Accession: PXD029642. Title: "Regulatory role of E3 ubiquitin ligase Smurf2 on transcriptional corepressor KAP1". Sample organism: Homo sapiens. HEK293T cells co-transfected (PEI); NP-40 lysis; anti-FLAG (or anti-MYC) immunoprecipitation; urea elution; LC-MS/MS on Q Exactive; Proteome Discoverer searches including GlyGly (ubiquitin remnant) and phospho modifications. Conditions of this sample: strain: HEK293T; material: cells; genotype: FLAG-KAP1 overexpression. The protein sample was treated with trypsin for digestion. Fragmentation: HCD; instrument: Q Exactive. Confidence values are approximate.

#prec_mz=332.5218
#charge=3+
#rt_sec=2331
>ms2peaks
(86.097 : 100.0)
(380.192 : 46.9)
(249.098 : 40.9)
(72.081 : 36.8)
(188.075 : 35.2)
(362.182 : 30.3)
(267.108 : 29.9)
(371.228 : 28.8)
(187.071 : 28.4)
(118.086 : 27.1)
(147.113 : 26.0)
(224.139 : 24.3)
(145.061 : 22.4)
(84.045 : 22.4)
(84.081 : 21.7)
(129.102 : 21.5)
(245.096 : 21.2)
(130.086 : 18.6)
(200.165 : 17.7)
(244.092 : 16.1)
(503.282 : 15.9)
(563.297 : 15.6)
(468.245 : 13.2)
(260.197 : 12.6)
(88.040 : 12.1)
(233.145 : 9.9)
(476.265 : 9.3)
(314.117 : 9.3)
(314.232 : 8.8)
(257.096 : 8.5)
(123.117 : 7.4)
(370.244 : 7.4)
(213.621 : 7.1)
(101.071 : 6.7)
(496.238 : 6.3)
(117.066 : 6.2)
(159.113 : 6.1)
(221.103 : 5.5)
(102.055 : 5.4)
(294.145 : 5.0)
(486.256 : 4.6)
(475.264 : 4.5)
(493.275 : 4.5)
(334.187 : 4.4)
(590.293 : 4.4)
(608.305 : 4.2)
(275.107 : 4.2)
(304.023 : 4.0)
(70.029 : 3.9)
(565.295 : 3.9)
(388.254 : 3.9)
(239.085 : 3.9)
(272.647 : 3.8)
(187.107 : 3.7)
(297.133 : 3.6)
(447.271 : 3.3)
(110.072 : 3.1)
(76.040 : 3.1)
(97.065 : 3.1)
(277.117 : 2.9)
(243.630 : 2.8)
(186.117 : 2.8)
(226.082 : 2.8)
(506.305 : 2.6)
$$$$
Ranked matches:
1) EHLLDQLK | confident, 99%
PTMs: none
Theoretical neutral mass: 994.5447 Da
Precursor mass error: -1.2 ppm
Cleavages seen: 6 of 7
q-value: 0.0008
Source protein: Kinesin-like protein KIF11 (KIF11, P52732)
Organism: Homo sapiens
Order not fixed by the main ion series: E1-H2
Interpreted peaks: 147.113 is y1, 260.197 is y2, 388.254 is y3, 503.282 is y4, 267.108 is b2, 380.192 is b3, 493.275 is b4, 608.305 is b5, 129.102 is y1-H2O, 130.086 is y1-NH3, 370.244 is y3-H2O, 371.228 is y3-NH3, 186.117 is y3-NH3^2, 486.256 is y4-NH3, 243.630 is y4-NH3^2, 249.098 is b2-H2O, 362.182 is b3-H2O, 475.264 is b4-H2O, 590.293 is b5-H2O, 102.055 is a1, 244.092 is DQ internal, 84.045 is Imm-E-H2O, 84.081 is Imm-K-NH3, 86.097 is Imm-L/I, 88.040 is Imm-D, 101.071 is Imm-Q, 110.072 is Imm-H